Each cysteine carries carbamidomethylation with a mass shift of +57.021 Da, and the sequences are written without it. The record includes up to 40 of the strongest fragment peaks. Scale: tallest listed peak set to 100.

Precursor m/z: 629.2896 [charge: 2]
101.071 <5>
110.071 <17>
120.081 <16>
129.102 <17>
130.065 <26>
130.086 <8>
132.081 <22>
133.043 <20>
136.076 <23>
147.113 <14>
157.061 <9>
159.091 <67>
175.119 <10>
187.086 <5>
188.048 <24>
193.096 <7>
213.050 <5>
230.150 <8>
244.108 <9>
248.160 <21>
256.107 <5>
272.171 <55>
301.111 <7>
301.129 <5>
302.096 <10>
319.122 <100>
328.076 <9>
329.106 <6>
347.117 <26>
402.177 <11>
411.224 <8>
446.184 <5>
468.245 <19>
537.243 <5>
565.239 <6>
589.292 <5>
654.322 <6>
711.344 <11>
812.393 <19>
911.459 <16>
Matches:
* CWVTGWGYTK (confident)
Molecular formula: C59H80N14O15S
Precursor error: -0.1 ppm
Backbone bonds with an ion: 8 of 9
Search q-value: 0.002
Taxon: Mus musculus
Observed mass: 1256.565 Da
Order not fixed by the main ion series: C1-W2
Peaks accounted for:
- a2, 319.122
- imm W, 159.091
- b2, 347.117
- imm Y, 136.076
- y2, 248.160
- a1, 133.043
- y7, 812.393
- y4, 468.245
- y1-H2O, 129.102
- y8, 911.459
- y1, 147.113
- int(TGWG), 402.177
- y6, 711.344
- int(GW), 244.108
- y2-H2O, 230.150
- y1-NH3, 130.086
- y3, 411.224
- y5, 654.322
- b2-H2O, 329.106
- int(GWG), 301.129
- b3, 446.184

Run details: The biological material was derived from Mus musculus. The study used heparin affinity proteomics to identify heparin-binding proteins in pancreas and plasma of normal mice and mice with caerulein-induced acute pancreatitis. This dataset covers the heparin-bound fraction of plasma from normal mice and mice with acute pancreatitis. Proteolysis: trypsin. Mass spectrometer used: Q Exactive.